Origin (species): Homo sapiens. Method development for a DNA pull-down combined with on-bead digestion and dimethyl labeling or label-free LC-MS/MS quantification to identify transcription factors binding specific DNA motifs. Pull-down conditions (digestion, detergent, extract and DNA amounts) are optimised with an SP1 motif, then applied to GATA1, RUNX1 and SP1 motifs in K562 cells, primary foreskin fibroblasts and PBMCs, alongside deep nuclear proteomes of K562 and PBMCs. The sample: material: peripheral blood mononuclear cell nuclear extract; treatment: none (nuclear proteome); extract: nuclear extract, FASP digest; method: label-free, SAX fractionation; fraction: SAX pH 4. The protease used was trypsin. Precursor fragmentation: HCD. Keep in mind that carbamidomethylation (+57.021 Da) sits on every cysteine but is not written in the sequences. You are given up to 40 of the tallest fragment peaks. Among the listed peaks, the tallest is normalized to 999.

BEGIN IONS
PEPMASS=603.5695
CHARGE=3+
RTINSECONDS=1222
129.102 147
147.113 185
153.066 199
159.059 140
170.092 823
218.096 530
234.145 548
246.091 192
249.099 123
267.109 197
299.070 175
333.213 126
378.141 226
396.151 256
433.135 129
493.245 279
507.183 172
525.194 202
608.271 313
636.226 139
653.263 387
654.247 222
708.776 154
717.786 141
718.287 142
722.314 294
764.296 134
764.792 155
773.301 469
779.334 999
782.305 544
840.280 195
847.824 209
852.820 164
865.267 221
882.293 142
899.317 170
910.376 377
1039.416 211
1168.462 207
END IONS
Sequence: NMEEHEEMGNDCVSK [firm]
Modifications: only the fixed ones
Calculated monoisotopic mass: 1807.6811 Da
Cleavages seen: 14 of 14
Protein match: Centromere protein C (CENPC, Q03188)
Protein positions: 461-475
Species: Homo sapiens
Measured neutral mass: 1807.687 Da
Labelled peaks:
m/z 129.102: y1-H2O
m/z 147.113: y1
m/z 218.096: a2
m/z 234.145: y2
m/z 246.091: b2
m/z 249.099: int EH-H2O
m/z 267.109: int EH
m/z 333.213: y3
m/z 378.141: int EEH-H2O
m/z 396.151: int EEH
m/z 493.245: y4
m/z 525.194: int EEHE
m/z 608.271: y5
m/z 653.263: y11++
m/z 708.776: y12-H2O++
m/z 717.786: y12++
m/z 718.287: y12++ isotope
m/z 722.314: y6
m/z 773.301: y13-H2O++
m/z 779.334: y7
m/z 782.305: y13++
m/z 847.824: y14++
m/z 882.293: b7-NH3
m/z 899.317: b7
m/z 910.376: y8
m/z 1039.416: y9
m/z 1168.462: y10